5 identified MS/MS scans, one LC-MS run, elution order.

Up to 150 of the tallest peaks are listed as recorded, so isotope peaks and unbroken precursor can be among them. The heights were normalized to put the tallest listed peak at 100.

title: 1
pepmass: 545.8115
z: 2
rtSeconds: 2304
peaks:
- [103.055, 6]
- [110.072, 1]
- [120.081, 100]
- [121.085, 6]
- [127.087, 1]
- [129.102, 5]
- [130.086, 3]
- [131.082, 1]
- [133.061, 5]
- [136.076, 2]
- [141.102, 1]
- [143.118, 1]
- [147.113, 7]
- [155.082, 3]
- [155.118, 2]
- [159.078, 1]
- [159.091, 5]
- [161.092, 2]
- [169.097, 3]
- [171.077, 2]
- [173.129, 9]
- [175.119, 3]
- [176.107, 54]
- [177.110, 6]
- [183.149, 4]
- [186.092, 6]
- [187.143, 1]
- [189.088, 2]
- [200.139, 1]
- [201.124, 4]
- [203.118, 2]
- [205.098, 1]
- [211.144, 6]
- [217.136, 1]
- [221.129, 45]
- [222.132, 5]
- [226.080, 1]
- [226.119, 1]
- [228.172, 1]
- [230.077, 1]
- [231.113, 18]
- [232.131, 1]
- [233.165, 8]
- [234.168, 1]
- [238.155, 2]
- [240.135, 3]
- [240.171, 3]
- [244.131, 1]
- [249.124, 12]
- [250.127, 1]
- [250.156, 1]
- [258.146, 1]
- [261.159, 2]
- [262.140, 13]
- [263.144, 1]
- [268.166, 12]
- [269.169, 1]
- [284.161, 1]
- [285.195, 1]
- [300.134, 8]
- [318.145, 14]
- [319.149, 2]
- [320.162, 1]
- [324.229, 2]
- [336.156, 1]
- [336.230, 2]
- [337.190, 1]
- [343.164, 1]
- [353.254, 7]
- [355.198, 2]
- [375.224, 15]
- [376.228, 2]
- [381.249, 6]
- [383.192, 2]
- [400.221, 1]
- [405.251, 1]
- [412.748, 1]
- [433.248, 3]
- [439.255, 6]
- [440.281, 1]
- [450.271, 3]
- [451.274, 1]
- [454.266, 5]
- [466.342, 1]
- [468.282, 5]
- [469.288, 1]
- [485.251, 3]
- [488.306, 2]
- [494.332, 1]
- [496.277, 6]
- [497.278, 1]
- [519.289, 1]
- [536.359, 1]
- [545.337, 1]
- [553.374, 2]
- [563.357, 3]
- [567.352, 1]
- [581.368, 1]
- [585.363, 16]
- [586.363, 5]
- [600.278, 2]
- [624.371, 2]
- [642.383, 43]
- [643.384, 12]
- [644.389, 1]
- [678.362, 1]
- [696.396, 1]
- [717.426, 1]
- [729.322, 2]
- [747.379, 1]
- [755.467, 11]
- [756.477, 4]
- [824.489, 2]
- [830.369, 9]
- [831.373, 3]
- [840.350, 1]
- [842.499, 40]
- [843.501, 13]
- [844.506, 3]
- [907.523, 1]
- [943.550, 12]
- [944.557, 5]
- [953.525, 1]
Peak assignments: 147.113 = y1 +K, 262.140 = y2 +D, 375.224 = y3 +L, 488.306 = y4 +L, 585.363 = y5 +P, 642.383 = y6 +G, 755.467 = y7 +L, 842.499 = y8 +S, 943.550 = y9 +T, 249.124 = b2 +FT, 336.156 = b3 +S, 129.102 = y1-H2O, 130.086 = y1-NH3, 244.131 = y2-H2O, 567.352 = y5-H2O, 624.371 = y6-H2O, 824.489 = y8-H2O, 412.748 = y8-H2O++, 231.113 = b2-H2O, 318.145 = b3-H2O, 221.129 = a2, 127.087 = int(GP-CO), 155.082 = int(GP), 161.092 = int(TS-CO), 171.077 = int(TS-H2O), 173.129 = int(SL-CO), 183.149 = int(PL-CO), 189.088 = int(TS), 201.124 = int(SL), 211.144 = int(PL), 240.135 = int(SLG-H2O), 258.146 = int(SLG), 268.166 = int(LGP), 324.229 = int(PLL), 355.198 = int(SLGP), 381.249 = int(LGPL), 439.255 = int(PLLD), 120.081 = imm. F, 121.085 = imm. F M+1, 222.132 = a2 M+1, 250.127 = b2 M+1, 263.144 = y2 M+1, 269.169 = int(LGP) M+1, 319.149 = b3-H2O M+1, 376.228 = y3 M+1, 586.363 = y5 M+1, 643.384 = y6 M+1, 644.389 = y6 M+2, 756.477 = y7 M+1, 843.501 = y8 M+1, 844.506 = y8 M+2, 944.557 = y9 M+1
Candidate: FTSLGPLLDK
Confidence in the match: 0.99
Precursor mass error: +1.3 ppm | Backbone bonds with an ion: 9 of 9 | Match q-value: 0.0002 | Observed mass: 1089.608 Da

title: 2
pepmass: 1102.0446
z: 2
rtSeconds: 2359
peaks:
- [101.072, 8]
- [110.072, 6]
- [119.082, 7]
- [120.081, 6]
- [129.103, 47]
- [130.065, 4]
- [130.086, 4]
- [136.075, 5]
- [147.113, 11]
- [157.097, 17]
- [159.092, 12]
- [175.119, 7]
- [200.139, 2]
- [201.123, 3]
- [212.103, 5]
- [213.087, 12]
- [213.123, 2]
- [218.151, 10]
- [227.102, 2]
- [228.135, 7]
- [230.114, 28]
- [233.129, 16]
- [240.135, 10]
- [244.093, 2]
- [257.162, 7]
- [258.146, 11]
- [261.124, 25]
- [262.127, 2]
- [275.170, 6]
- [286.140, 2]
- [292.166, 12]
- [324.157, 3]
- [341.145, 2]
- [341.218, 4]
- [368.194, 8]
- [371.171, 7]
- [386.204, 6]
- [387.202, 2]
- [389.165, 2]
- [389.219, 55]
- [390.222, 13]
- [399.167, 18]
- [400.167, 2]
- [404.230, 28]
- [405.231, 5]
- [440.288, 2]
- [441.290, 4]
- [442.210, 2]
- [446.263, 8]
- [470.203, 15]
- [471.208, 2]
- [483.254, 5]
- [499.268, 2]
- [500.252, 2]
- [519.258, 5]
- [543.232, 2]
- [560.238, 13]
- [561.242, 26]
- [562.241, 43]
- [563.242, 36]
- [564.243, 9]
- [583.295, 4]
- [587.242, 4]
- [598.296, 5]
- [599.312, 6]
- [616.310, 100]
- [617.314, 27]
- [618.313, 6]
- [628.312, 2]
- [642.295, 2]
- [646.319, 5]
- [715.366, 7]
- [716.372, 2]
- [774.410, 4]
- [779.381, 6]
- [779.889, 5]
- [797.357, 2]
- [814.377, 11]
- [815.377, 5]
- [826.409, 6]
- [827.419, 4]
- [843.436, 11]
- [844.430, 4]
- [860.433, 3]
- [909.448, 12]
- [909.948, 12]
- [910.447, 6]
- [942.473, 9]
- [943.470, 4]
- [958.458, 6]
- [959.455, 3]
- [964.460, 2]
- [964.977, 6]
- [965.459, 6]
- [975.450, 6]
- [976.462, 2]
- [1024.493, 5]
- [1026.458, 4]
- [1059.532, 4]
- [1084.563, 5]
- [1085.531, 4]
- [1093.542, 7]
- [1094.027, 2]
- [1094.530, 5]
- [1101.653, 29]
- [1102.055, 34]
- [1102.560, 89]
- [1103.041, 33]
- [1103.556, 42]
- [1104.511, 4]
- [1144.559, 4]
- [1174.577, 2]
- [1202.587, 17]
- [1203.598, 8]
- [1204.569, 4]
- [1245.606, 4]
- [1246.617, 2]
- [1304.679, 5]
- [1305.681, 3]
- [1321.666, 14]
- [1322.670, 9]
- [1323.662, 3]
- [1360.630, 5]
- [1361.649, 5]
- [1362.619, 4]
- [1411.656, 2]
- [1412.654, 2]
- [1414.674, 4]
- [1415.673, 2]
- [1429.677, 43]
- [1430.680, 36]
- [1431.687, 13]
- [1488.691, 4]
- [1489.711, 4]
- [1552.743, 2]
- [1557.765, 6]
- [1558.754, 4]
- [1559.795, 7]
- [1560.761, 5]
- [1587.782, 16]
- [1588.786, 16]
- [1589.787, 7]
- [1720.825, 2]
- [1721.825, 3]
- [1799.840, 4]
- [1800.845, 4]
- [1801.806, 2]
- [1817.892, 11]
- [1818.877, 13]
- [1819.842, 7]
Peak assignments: 147.113 = y1 +K, 218.151 = y2 +A, 404.230 = y3 +W, 519.258 = y4 +D, 616.310 = y5 +P, 715.366 = y6 +V, 843.436 = y7 +Q, 958.458 = y8 +D, 1144.559 = y9 +W, 1429.677 = y12 +PST, 1557.765 = y13 +K, 779.381 = y13++, 1720.825 = y14 +Y, 1817.892 = y15 +P, 909.448 = y15++, 157.097 = b2 +GV, 258.146 = b3 +T, 386.204 = b4 +Q, 483.254 = b5 +P, 646.319 = b6 +Y, 774.410 = b7 +K, 1059.532 = b10 +PST, 1245.606 = b11 +W, 1360.630 = b12 +D, 1488.691 = b13 +Q, 1587.782 = b14 +V, 1799.840 = b16 +PD, 130.086 = y1-NH3, 200.139 = y2-H2O, 201.123 = y2-NH3, 387.202 = y3-NH3, 598.296 = y5-H2O, 826.409 = y7-NH3, 1411.656 = y12-H2O, 964.460 = y16-H2O++, 964.977 = y16-NH3++, 240.135 = b3-H2O, 368.194 = b4-H2O, 628.312 = b6-H2O, 129.103 = a2, 1559.795 = a14, 1093.542 = precursor-NH3++, 212.103 = int(TQ-H2O), 213.087 = int(PD), 228.135 = int(QV), 230.114 = int(TQ), 233.129 = int(PY-CO), 244.093 = int(DQ), 261.124 = int(PY), 286.140 = int(PST), 292.166 = int(YK), 389.219 = int(PYK), 399.167 = int(PDW), 470.203 = int(PDWA), 587.242 = int(PSTWD), 101.072 = imm. Q, 136.075 = imm. Y, 159.092 = imm. W, 262.127 = int(PY) M+1, 390.222 = int(PYK) M+1, 400.167 = int(PDW) M+1, 405.231 = y3 M+1, 471.208 = int(PDWA) M+1, 617.314 = y5 M+1, 618.313 = y5 M+2, 716.372 = y6 M+1, 779.889 = y13++ M+1, 827.419 = y7-NH3 M+1, 909.948 = y15++ M+1, 910.447 = y15++ M+2, 959.455 = y8 M+1, 1246.617 = b11 M+1, 1412.654 = y12-H2O M+1, 1430.680 = y12 M+1, 1431.687 = y12 M+2, 1588.786 = b14 M+1, 1589.787 = b14 M+2, 1721.825 = y14 M+1, 1800.845 = b16 M+1
Candidate: GVTQPYKPSTWDQVPDWAK
Confidence in the match: 0.99
Precursor mass error: +0.0 ppm | Backbone bonds with an ion: 15 of 18 | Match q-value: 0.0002 | Observed mass: 2202.075 Da

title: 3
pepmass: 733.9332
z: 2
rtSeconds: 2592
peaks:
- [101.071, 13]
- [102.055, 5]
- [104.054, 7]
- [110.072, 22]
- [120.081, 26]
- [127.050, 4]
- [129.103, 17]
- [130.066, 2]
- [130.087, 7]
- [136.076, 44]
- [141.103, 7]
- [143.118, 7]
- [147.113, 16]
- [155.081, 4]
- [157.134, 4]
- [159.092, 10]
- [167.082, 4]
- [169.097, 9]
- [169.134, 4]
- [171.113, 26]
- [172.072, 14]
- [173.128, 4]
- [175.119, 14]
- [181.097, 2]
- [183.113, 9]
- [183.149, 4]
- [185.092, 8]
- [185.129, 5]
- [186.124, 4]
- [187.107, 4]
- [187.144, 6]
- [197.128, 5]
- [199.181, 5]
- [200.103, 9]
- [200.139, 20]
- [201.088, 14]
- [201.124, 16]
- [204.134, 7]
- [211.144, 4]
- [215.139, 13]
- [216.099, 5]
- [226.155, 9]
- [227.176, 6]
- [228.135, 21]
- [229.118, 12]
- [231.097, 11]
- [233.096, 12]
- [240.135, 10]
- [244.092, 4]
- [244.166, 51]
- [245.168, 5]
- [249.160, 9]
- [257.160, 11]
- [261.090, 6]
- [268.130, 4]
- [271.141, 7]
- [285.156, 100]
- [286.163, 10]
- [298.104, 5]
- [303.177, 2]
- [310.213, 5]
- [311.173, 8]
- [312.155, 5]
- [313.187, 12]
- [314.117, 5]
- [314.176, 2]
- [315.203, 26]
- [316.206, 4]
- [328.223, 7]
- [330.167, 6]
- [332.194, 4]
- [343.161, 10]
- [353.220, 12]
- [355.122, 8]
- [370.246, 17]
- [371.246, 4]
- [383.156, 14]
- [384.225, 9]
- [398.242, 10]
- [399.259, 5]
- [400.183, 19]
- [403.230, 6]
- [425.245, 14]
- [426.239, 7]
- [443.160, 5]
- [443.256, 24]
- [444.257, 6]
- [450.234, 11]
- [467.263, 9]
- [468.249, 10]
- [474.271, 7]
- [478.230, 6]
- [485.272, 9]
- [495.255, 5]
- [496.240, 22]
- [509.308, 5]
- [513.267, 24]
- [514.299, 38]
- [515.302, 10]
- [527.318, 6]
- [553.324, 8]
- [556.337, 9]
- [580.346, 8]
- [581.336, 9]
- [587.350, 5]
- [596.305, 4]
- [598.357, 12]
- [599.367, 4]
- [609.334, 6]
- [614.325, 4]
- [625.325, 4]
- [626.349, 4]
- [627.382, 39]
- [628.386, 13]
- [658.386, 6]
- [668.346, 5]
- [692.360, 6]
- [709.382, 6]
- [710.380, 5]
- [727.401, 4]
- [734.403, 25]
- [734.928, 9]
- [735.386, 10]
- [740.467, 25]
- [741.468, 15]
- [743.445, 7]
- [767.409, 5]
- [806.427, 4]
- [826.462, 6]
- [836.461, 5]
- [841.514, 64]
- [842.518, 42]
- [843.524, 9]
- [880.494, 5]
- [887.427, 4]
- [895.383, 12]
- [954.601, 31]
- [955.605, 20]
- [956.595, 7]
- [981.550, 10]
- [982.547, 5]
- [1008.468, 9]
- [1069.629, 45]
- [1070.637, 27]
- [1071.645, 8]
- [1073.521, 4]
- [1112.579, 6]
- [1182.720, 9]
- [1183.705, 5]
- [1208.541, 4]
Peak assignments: 147.113 = y1 +K, 244.166 = y2 +P, 315.203 = y3 +A, 514.299 = y5 +AQ, 627.382 = y6 +I, 740.467 = y7 +I, 841.514 = y8 +T, 954.601 = y9 +I, 1069.629 = y10 +D, 1182.720 = y11 +L, 171.113 = b2 +LG, 285.156 = b3 +N, 398.242 = b4 +L, 513.267 = b5 +D, 626.349 = b6 +I, 727.401 = b7 +T, 129.103 = y1-H2O, 130.087 = y1-NH3, 226.155 = y2-H2O, 426.239 = y4-NH3, 268.130 = b3-NH3, 495.255 = b5-H2O, 496.240 = b5-NH3, 143.118 = a2, 257.160 = a3, 370.246 = a4, 485.272 = a5, 598.357 = a6, 141.103 = int(AP-CO), 157.134 = int(IA-CO), 169.097 = int(AP), 172.072 = int(GN), 185.129 = int(IA), 187.144 = int(IT-CO), 197.128 = int(IT-H2O), 199.181 = int(II-CO), 200.103 = int(AQ), 200.139 = int(NL-CO), 201.124 = int(LD-CO), 215.139 = int(IT), 227.176 = int(II), 228.135 = int(NL), 229.118 = int(LD), 271.141 = int(AQA), 310.213 = int(ITI-H2O), 312.155 = int(DIT-H2O), 313.187 = int(IAQ), 328.223 = int(ITI), 330.167 = int(DIT), 343.161 = int(NLD), 384.225 = int(IAQA), 399.259 = int(TIIA), 400.183 = int(GNLD), 101.071 = imm. Q, 245.168 = y2 M+1, 286.163 = b3 M+1, 316.206 = y3 M+1, 371.246 = a4 M+1, 515.302 = y5 M+1, 628.386 = y6 M+1, 741.468 = y7 M+1, 842.518 = y8 M+1, 843.524 = y8 M+2, 955.605 = y9 M+1, 1070.637 = y10 M+1, 1071.645 = y10 M+2
Candidate: LGNLDITIIAQAPK
Confidence in the match: 0.99
Precursor mass error: +1.0 ppm | Backbone bonds with an ion: 11 of 13 | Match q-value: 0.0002 | Observed mass: 1465.852 Da

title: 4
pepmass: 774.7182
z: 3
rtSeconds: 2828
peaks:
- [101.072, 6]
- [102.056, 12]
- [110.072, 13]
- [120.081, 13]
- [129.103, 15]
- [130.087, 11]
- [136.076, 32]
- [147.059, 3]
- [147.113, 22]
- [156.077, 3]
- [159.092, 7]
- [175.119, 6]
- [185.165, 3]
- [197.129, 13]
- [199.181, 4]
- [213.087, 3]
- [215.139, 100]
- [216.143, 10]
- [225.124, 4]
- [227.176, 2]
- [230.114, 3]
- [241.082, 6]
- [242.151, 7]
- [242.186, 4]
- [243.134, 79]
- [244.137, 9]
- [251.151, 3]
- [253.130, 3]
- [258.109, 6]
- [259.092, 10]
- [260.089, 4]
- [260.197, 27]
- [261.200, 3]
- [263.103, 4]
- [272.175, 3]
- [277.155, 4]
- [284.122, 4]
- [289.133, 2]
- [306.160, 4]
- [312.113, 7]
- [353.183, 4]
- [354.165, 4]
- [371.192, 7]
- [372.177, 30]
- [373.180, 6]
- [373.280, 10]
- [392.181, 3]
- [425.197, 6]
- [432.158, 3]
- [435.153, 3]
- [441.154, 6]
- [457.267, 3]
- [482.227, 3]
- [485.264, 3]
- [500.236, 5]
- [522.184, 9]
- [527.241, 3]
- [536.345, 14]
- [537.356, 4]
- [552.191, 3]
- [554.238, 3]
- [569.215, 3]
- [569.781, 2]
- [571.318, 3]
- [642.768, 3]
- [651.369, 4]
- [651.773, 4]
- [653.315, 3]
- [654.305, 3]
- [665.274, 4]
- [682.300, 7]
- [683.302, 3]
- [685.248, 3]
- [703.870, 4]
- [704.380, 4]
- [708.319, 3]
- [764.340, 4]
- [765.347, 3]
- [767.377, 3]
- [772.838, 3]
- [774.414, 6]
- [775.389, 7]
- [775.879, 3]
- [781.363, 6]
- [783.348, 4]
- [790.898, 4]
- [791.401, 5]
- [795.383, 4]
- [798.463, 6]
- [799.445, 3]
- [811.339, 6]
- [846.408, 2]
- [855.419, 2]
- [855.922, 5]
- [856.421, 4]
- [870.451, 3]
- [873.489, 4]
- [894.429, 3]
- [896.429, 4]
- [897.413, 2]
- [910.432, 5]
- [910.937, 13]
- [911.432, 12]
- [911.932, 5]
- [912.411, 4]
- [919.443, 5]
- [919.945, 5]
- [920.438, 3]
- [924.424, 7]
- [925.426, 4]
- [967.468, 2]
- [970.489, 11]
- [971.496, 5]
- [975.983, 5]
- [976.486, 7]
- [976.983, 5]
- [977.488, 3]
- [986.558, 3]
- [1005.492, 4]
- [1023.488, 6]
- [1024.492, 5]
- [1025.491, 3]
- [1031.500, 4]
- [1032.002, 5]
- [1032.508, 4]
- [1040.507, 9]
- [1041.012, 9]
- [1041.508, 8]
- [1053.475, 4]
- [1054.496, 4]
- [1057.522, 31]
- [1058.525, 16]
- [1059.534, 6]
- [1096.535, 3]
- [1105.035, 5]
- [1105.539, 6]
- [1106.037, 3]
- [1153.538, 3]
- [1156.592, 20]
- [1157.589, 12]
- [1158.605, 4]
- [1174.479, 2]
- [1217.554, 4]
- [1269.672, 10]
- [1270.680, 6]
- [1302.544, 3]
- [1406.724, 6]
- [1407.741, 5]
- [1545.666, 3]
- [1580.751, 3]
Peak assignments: 147.113 = y1 +K, 260.197 = y2 +L, 373.280 = y3 +L, 536.345 = y4 +Y, 651.369 = y5 +D, 970.489 = y8 +GDF, 1057.522 = y9 +S, 1156.592 = y10 +V, 1269.672 = y11 +L, 1406.724 = y12 +H, 703.870 = y12++, 790.898 = y13++ +C[Propionamide], 855.419 = y14++ +E, 919.443 = y15++ +Q, 975.983 = y16++ +I, 1040.507 = y17++ +E, 1105.035 = y18++ +E, 243.134 = b2 +LE, 372.177 = b3 +E, 485.264 = b4 +I, 1053.475 = b8, 527.241 = b8++, 129.103 = y1-H2O, 130.087 = y1-NH3, 242.186 = y2-H2O, 846.408 = y14-H2O++, 910.432 = y15-H2O++, 910.937 = y15-NH3++, 967.468 = y16-NH3++, 1031.500 = y17-H2O++, 1032.002 = y17-NH3++, 225.124 = b2-H2O, 354.165 = b3-H2O, 215.139 = a2, 457.267 = a4, 199.181 = int(LL-CO), 227.176 = int(LL), 230.114 = int(QE-CO), 241.082 = int(EE-H2O), 242.151 = int(IQ), 251.151 = int(HL), 258.109 = int(QE), 259.092 = int(EE), 260.089 = int(SGD), 263.103 = int(DF), 277.155 = int(YL), 312.113 = int(C[Propionamide]H), 353.183 = int(EIQ-H2O), 371.192 = int(EIQ), 392.181 = int(DYL), 425.197 = int(C[Propionamide]HL), 432.158 = int(QEC[Propionamide]), 435.153 = int(GDFD), 441.154 = int(EC[Propionamide]H), 500.236 = int(EEIQ), 554.238 = int(EC[Propionamide]HL), 569.215 = int(QEC[Propionamide]H), 101.072 = imm. Q, 102.056 = imm. E, 110.072 = imm. H, 120.081 = imm. F, 136.076 = imm. Y, 216.143 = a2 M+1, 244.137 = b2 M+1, 261.200 = y2 M+1, 373.180 = b3 M+1, 791.401 = y13++ M+1, 855.922 = y14++ M+1, 856.421 = y14++ M+2, 911.432 = y15-NH3++ M+1, 911.932 = y15-NH3++ M+2, 919.945 = y15++ M+1, 971.496 = y8 M+1, 976.486 = y16++ M+1, 976.983 = y16++ M+2, 977.488 = y16++ M+3, 1032.508 = y17-NH3++ M+1, 1041.012 = y17++ M+1, 1041.508 = y17++ M+2, 1058.525 = y9 M+1, 1059.534 = y9 M+2, 1105.539 = y18++ M+1, 1106.037 = y18++ M+2, 1157.589 = y10 M+1, 1270.680 = y11 M+1
Candidate: LEEIQEC[Propionamide]HLVSGDFDYLLK
Confidence in the match: 0.99
Precursor mass error: +3.4 ppm | Backbone bonds with an ion: 16 of 18 | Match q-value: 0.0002 | Observed mass: 2321.133 Da

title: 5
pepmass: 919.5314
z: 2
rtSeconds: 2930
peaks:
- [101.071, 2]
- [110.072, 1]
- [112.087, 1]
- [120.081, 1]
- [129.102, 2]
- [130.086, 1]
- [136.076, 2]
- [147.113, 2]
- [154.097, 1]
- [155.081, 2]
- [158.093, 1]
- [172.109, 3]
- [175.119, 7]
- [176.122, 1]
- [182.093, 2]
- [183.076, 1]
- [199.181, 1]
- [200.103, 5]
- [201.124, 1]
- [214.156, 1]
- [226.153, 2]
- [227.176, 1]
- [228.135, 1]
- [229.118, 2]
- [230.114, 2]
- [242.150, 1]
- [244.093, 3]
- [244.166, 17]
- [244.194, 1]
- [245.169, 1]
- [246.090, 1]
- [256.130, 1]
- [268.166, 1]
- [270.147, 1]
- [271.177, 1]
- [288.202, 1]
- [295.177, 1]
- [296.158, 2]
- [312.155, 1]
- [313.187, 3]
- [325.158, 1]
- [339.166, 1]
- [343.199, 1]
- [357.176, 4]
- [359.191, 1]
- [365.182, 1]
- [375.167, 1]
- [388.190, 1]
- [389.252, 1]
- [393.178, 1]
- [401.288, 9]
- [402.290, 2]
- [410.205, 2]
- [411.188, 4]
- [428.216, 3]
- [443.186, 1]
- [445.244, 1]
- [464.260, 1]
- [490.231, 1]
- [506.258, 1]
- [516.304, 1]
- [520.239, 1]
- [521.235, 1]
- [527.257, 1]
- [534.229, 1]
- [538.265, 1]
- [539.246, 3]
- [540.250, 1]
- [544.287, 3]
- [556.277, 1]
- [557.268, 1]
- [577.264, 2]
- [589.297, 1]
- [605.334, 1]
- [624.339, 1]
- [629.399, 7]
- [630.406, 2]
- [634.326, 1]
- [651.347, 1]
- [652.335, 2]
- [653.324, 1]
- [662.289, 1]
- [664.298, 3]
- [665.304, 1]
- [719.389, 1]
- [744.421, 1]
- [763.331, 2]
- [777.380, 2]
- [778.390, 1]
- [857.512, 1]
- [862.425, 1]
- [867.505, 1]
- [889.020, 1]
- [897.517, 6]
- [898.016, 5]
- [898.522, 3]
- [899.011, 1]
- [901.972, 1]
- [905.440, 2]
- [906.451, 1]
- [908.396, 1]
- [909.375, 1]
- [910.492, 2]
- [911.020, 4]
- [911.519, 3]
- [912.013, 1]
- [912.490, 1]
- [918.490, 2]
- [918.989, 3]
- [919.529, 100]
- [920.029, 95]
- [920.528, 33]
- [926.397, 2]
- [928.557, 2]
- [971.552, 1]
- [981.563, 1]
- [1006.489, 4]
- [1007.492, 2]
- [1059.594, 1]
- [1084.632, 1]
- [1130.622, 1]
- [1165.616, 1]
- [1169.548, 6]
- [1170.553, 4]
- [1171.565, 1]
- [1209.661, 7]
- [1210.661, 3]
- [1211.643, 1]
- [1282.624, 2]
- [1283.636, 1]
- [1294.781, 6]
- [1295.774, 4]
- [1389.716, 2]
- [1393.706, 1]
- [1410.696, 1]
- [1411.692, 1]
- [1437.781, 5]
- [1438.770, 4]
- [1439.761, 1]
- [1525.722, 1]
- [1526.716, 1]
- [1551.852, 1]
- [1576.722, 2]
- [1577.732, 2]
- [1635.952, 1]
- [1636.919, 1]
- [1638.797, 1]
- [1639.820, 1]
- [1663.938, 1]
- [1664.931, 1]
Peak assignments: 175.119 = y1 +R, 288.202 = y2 +L, 401.288 = y3 +L, 629.399 = y5 +LD, 744.421 = y6 +D, 857.512 = y7 +L, 971.552 = y8 +N, 1084.632 = y9 +L, 1294.781 = y11 +PI, 1635.952 = y14 +ANR, 544.287 = b5, 867.505 = b8 +PIL, 1209.661 = b11 +NLD, 605.334 = b11++, 1437.781 = b13 +LD, 719.389 = b13++, 1663.938 = b15 +LL, 158.093 = y1-NH3, 271.177 = y2-NH3, 256.130 = b3-H2O, 527.257 = b5-NH3, 911.020 = precursor-NH3++, 919.529 = precursor++, 112.087 = imm. R-NH3, 176.122 = y1 M+1, 402.290 = y3 M+1, 630.406 = y5 M+1, 911.519 = precursor-NH3++ M+1, 912.013 = precursor-NH3++ M+2, 920.029 = precursor++ M+1, 920.528 = precursor++ M+2, 1210.661 = b11 M+1, 1295.774 = y11 M+1
Candidate: TTANRPILNLDLDLLR
Confidence in the match: 0.99
Precursor mass error: +3.3 ppm | Backbone bonds with an ion: 10 of 15 | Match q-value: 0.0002 | Observed mass: 1837.048 Da

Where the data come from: Cleavage enzyme: trypsin. Acquisition instrument: Q Exactive.